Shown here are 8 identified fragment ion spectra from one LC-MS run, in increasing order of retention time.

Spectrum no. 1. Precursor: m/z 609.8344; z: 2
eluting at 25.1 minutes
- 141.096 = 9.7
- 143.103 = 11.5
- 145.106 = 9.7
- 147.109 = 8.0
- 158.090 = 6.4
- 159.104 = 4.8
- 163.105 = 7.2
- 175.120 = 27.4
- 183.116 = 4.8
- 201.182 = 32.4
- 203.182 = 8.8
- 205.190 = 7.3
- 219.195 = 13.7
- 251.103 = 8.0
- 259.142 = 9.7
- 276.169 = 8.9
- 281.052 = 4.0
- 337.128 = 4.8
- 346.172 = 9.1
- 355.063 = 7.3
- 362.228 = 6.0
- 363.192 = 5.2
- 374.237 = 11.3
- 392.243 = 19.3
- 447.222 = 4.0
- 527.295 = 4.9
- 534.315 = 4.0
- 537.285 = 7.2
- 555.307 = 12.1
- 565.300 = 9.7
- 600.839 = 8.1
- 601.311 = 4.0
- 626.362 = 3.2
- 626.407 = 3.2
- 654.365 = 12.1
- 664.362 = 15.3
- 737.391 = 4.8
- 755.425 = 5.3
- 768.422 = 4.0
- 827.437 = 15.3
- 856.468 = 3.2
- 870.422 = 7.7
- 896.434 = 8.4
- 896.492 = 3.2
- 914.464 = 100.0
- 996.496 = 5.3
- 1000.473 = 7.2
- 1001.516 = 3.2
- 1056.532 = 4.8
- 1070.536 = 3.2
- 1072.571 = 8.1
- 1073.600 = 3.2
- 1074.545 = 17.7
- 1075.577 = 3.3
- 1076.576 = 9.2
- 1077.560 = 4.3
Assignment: [+304.2054]-SYVTTSTR (99%)
Modifications: an iTRAQ 8-plex tag on the N-terminus | Calculated monoisotopic mass: 1217.6559 Da
Assigned peaks:
| m/z | ion |
|---|---|
| 175.120 | y1 |
| 392.243 | b1 |
| 664.362 | y6 |
| 827.437 | y7 |
| 555.307 | b2 |
| 654.365 | b3 |
| 565.300 | y5 |
| 259.142 | y2-NH3 |
| 346.172 | y3-NH3 |
| 276.169 | y2 |
| 600.839 | prec-H2O++ |
| 158.090 | y1-NH3 |
| 755.425 | b4 |
| 363.192 | y3 |
| 601.311 | prec-NH3++ |
| 447.222 | y4-NH3 |
| 856.468 | b5 |

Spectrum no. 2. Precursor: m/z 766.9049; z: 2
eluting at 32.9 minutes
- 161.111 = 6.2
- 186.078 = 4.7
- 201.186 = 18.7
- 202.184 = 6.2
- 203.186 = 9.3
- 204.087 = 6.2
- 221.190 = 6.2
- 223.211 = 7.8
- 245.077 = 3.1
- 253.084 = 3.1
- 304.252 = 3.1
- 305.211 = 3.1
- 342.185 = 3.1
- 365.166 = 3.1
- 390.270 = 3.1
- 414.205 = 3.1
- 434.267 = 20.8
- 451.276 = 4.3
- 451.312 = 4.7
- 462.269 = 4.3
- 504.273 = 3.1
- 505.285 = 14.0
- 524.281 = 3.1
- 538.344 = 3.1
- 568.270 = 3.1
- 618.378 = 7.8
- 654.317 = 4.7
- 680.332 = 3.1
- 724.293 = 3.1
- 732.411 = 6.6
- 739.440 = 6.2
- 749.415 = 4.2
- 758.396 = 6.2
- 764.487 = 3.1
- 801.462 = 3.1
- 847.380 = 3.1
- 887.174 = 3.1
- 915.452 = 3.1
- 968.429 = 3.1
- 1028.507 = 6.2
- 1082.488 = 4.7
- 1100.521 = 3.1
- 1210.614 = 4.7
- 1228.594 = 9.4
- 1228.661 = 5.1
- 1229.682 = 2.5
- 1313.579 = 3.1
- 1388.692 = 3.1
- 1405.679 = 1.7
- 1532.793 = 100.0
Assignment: [+304.2054]-EALNSC[+45.9877]NK[+304.2054] (90%)
Modifications: an iTRAQ 8-plex tag on the N-terminus, methylthio (MMTS) blocking on C6 and an iTRAQ 8-plex tag on K8 | Calculated monoisotopic mass: 1531.7948 Da
Assigned peaks:
| m/z | ion |
|---|---|
| 1532.793 | prec |
| 505.285 | b2 |
| 618.378 | b3 |
| 732.411 | b4 |
| 758.396 | prec-NH3++ |
| 1028.507 | y6 |
| 451.312 | y1 |
| 1082.488 | b7 |
| 305.211 | intact tag |
| 968.429 | b6 |

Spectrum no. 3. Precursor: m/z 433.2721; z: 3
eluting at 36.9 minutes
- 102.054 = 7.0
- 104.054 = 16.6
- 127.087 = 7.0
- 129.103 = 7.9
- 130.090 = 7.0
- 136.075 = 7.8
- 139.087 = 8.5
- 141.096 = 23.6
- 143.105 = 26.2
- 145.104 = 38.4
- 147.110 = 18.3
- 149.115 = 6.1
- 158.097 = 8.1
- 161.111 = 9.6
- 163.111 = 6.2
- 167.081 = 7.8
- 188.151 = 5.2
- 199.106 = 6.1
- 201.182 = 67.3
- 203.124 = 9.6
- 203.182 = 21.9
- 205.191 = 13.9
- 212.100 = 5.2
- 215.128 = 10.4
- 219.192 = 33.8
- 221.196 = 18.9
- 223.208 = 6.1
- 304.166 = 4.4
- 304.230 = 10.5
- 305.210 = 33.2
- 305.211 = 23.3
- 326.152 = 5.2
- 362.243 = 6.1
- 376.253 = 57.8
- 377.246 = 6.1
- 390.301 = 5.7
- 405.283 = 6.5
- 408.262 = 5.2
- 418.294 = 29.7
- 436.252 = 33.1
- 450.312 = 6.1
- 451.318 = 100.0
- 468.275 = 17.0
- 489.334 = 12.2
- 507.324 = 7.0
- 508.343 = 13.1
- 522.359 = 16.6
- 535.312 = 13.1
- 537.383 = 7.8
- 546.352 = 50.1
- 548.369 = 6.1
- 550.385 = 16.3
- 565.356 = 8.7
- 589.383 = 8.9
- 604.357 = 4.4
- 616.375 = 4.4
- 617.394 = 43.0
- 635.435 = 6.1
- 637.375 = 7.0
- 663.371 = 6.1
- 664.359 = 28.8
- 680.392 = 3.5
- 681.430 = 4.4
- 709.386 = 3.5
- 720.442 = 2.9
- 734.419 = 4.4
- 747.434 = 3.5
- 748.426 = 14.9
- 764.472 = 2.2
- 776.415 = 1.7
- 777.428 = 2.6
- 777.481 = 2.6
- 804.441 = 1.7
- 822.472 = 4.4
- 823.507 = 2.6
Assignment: [+304.2054]-ALGAMVK[+304.2054] (90%)
Modifications: an iTRAQ 8-plex tag on the N-terminus and an iTRAQ 8-plex tag on K7 | Calculated monoisotopic mass: 1296.8049 Da
Assigned peaks:
| m/z | ion |
|---|---|
| 451.318 | y1 |
| 376.253 | b1 |
| 546.352 | b3 |
| 617.394 | b4 |
| 305.211 | intact tag |
| 104.054 | imm. M |
| 550.385 | y2 |
| 748.426 | b5 |
| 489.334 | b2 |
| 681.430 | y3 |
| 720.442 | a5 |

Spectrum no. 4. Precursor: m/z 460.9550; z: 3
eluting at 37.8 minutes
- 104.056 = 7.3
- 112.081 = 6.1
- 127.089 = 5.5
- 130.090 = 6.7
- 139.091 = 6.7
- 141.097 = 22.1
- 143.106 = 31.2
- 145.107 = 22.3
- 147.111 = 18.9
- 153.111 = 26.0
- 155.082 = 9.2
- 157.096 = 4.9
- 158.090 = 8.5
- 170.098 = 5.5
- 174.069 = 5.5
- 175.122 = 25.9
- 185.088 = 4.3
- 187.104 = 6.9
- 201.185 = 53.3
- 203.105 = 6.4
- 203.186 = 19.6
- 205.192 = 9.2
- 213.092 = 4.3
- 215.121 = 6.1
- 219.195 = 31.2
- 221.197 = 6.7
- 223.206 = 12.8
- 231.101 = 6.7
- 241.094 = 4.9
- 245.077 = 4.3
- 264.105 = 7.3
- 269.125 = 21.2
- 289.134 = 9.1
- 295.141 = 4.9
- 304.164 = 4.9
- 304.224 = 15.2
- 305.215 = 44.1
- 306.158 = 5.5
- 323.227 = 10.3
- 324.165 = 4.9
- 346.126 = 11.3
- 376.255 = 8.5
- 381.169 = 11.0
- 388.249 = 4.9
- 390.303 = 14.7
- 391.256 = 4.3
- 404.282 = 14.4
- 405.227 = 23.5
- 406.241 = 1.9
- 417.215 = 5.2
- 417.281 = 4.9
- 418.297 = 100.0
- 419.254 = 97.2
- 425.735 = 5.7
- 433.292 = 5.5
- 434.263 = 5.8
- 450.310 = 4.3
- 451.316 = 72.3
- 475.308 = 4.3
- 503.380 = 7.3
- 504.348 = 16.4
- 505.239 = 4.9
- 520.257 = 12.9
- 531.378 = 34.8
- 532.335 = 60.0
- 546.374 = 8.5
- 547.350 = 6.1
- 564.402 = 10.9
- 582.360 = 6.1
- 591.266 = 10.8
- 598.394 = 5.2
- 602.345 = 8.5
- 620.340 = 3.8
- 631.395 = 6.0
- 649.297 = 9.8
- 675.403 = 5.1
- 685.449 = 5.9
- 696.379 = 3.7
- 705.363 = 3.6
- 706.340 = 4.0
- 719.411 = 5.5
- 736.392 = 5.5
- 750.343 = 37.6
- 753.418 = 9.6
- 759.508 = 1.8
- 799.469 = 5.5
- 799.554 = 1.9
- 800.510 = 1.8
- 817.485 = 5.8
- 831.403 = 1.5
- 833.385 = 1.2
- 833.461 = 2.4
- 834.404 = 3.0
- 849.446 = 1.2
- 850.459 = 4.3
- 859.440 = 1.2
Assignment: [+304.2054]-ILPGNMK[+304.2054] (98%)
Modifications: an iTRAQ 8-plex tag on the N-terminus and an iTRAQ 8-plex tag on K7 | Calculated monoisotopic mass: 1379.8420 Da
Assigned peaks:
| m/z | ion |
|---|---|
| 418.297 | b1 |
| 451.316 | y1 |
| 531.378 | b2 |
| 269.125 | internal-PGN |
| 390.303 | a1 |
| 753.418 | y4 |
| 104.056 | imm. M |
| 503.380 | a2 |
| 582.360 | y2 |
| 685.449 | b4 |
| 425.735 | y5++ |
| 736.392 | y4-NH3 |
| 850.459 | y5 |
| 833.461 | y5-NH3 |

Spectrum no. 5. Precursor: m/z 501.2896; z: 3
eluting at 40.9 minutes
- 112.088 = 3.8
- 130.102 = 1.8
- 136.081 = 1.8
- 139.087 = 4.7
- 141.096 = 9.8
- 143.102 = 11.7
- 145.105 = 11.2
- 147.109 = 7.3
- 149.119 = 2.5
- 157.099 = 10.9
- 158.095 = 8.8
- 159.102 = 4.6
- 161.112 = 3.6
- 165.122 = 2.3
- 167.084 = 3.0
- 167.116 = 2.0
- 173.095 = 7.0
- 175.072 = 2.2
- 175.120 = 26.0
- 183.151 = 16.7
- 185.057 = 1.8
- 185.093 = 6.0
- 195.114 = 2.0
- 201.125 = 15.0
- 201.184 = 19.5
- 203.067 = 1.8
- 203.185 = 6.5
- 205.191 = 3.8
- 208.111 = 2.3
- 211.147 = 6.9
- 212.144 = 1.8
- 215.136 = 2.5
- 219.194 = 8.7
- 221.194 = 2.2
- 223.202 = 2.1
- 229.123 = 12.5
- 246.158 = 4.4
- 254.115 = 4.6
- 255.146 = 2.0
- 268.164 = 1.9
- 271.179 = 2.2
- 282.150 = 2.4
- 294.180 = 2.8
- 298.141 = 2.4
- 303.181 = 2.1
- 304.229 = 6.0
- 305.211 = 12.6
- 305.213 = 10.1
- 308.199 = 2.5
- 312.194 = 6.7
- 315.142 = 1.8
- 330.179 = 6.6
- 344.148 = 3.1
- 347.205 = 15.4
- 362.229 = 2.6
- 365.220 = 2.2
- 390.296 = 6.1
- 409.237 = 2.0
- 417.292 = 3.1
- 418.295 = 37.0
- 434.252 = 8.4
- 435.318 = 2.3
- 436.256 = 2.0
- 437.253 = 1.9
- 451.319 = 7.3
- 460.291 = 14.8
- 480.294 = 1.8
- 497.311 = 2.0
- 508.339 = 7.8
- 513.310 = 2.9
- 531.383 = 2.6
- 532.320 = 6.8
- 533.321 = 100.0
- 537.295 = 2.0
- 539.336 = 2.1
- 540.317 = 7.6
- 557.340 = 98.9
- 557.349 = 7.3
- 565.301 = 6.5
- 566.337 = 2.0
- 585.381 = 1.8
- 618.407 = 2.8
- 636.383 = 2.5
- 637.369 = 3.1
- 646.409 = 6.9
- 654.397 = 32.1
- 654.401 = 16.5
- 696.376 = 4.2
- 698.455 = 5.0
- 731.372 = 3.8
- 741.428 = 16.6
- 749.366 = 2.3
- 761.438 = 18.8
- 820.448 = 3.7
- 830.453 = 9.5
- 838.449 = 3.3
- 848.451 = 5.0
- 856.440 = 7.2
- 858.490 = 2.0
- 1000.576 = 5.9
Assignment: [+304.2054]-LDIDSPPITAR (99%)
Modifications: an iTRAQ 8-plex tag on the N-terminus | Calculated monoisotopic mass: 1500.8455 Da
Assigned peaks:
| m/z | ion |
|---|---|
| 533.321 | b2 |
| 557.340 | y5 |
| 418.295 | b1 |
| 654.397 | y6 |
| 175.120 | y1 |
| 761.438 | b4 |
| 183.151 | internal-PI-CO |
| 741.428 | y7 |
| 347.205 | y3 |
| 460.291 | y4 |
| 157.099 | internal-SP-CO |
| 305.213 | intact tag |
| 830.453 | b5-H2O |
| 158.095 | y1-NH3 |
| 540.317 | y5-NH3 |
| 856.440 | y8 |
| 211.147 | internal-PI |
| 646.409 | b3 |
| 312.194 | internal-PIT |
| 330.179 | y3-NH3 |
| 390.296 | a1 |
| 185.093 | internal-SP |
| 848.451 | b5 |
| 246.158 | y2 |
| 112.088 | imm. R-NH3 |
| 838.449 | y8-H2O |
| 344.148 | internal-DID |
| 637.369 | y6-NH3 |
| 167.084 | internal-SP-H2O |
| 294.180 | internal-PIT-H2O |
| 618.407 | a3 |
| 308.199 | internal-PPI |
| 636.383 | y6-H2O |
| 175.072 | internal-DS-CO |
| 539.336 | y5-H2O |
| 195.114 | internal-PP |
| 185.057 | internal-DS-H2O |
| 203.067 | internal-DS |

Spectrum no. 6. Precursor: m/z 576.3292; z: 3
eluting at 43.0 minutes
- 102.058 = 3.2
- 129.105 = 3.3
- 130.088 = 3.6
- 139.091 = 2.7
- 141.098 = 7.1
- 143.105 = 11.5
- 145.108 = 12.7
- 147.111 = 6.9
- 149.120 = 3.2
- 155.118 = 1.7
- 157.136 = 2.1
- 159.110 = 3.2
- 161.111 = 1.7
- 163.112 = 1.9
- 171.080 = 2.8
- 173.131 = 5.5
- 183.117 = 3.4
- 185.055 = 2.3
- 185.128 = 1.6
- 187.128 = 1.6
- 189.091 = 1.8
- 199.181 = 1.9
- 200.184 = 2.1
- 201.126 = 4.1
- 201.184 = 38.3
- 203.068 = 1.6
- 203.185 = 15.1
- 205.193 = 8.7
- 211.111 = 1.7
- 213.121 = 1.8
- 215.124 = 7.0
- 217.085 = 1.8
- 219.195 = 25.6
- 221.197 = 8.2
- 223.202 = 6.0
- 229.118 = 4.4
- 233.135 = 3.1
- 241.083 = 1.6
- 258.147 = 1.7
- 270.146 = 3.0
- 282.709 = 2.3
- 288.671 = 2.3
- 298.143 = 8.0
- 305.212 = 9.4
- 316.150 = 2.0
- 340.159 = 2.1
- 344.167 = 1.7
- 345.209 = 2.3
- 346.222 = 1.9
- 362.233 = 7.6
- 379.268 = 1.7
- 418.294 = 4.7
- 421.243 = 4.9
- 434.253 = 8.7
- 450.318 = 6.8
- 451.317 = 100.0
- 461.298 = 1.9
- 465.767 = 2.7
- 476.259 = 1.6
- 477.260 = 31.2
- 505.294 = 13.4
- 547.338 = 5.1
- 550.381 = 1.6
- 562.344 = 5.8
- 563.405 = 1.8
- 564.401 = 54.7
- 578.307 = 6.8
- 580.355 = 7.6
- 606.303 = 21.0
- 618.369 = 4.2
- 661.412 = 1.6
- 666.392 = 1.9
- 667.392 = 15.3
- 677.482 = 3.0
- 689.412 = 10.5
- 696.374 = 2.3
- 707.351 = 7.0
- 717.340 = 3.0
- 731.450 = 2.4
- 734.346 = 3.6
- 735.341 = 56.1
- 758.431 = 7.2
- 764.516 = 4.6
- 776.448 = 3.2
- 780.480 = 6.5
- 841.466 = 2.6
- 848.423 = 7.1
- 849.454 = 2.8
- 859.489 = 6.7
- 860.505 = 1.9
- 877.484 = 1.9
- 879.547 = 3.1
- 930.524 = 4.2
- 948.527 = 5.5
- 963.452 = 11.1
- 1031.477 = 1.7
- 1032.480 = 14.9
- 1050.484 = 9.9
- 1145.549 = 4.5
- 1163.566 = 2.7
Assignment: [+304.2054]-GDEELDSLIK[+304.2054] (99%)
Modifications: an iTRAQ 8-plex tag on the N-terminus and an iTRAQ 8-plex tag on K10 | Calculated monoisotopic mass: 1725.9610 Da
Assigned peaks:
| m/z | ion |
|---|---|
| 451.317 | y1 |
| 735.341 | b4 |
| 564.401 | y2 |
| 477.260 | b2 |
| 606.303 | b3 |
| 1032.480 | b7-H2O |
| 963.452 | b6 |
| 1050.484 | b7 |
| 305.212 | intact tag |
| 362.233 | b1 |
| 848.423 | b5 |
| 707.351 | a4 |
| 578.307 | a3 |
| 764.516 | y4 |
| 1145.549 | b8-H2O |
| 229.118 | internal-LD |
| 879.547 | y5 |
| 677.482 | y3 |
| 717.340 | b4-H2O |
| 1163.566 | b8 |
| 185.055 | internal-DS-H2O |
| 282.709 | y2++ |
| 316.150 | internal-LDS |
| 203.068 | internal-DS |

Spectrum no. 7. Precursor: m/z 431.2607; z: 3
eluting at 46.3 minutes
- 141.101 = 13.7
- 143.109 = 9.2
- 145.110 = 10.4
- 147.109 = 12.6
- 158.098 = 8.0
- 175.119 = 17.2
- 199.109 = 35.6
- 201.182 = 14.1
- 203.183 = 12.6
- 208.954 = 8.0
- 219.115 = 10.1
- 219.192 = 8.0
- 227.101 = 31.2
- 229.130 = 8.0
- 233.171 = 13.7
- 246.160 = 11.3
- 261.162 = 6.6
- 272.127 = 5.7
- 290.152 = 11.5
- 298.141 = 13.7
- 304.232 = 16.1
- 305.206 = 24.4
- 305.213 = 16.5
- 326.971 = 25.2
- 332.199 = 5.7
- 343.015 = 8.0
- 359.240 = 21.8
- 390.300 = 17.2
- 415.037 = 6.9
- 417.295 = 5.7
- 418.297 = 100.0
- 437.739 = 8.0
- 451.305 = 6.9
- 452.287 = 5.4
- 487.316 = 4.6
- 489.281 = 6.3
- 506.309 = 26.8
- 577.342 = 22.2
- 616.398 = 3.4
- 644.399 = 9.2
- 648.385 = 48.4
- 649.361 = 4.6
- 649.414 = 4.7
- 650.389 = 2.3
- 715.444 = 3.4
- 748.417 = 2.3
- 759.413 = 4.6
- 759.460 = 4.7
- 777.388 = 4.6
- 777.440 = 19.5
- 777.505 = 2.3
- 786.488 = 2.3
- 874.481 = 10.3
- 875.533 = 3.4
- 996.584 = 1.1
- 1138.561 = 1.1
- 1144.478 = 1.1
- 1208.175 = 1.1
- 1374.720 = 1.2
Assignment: [+304.2054]-LPEAAFLAR (99%)
Modifications: an iTRAQ 8-plex tag on the N-terminus | Calculated monoisotopic mass: 1290.7603 Da
Assigned peaks:
| m/z | ion |
|---|---|
| 418.297 | b1 |
| 648.385 | y6 |
| 199.109 | internal-PE-CO |
| 227.101 | internal-PE |
| 506.309 | y4 |
| 577.342 | y5 |
| 359.240 | y3 |
| 777.440 | y7 |
| 175.119 | y1 |
| 390.300 | a1 |
| 305.213 | intact tag |
| 298.141 | internal-PEA |
| 290.152 | internal-AAF |
| 246.160 | y2 |
| 874.481 | y8 |
| 644.399 | b3 |
| 229.130 | y2-NH3 |
| 437.739 | y8++ |
| 261.162 | internal-FL |
| 489.281 | y4-NH3 |
| 332.199 | internal-AFL |
| 759.413 | y7-H2O |
| 616.398 | a3 |

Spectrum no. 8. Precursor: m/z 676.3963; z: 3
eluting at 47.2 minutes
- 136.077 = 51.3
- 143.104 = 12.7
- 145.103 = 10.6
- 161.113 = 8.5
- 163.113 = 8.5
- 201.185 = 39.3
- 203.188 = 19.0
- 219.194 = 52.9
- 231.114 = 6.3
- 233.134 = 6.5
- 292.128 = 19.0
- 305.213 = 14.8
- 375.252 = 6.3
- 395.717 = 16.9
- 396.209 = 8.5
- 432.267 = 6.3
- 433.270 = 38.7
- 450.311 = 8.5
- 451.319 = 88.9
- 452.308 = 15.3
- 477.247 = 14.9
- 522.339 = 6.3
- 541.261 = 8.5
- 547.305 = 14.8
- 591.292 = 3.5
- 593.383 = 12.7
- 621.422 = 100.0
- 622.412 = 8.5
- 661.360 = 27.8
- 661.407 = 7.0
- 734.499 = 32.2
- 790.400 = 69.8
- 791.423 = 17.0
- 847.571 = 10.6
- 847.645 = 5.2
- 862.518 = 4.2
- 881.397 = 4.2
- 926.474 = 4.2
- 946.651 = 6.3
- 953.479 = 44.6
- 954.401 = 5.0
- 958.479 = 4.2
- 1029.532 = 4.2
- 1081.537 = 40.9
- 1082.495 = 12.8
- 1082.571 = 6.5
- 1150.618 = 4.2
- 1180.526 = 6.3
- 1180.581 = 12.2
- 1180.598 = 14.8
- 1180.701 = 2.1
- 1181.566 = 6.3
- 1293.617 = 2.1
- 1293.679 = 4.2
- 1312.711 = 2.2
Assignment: [+304.2054]-QNNEYQVLLGIK[+304.2054] (99%)
Modifications: an iTRAQ 8-plex tag on the N-terminus and an iTRAQ 8-plex tag on K12 | Calculated monoisotopic mass: 2026.1672 Da
Assigned peaks:
| m/z | ion |
|---|---|
| 621.422 | y3 |
| 451.319 | y1 |
| 790.400 | b4 |
| 136.077 | imm. Y |
| 953.479 | b5 |
| 1081.537 | b6 |
| 433.270 | b1 |
| 734.499 | y4 |
| 661.360 | b3 |
| 292.128 | internal-YQ |
| 547.305 | b2 |
| 1180.598 | b7 |
| 305.213 | intact tag |
| 946.651 | y6 |
| 1293.679 | b8 |

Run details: The sample derives from Homo sapiens. Cell lysate proteins digested and fractionated (apparently cation exchange, CEX fractions); 85 min LC gradient on a TripleTOF 5600. Recorded for this sample: strain: Calu-3; material: cells. The peptides come from proteins digested with trypsin. Instrument for these spectra: TripleTOF 5600.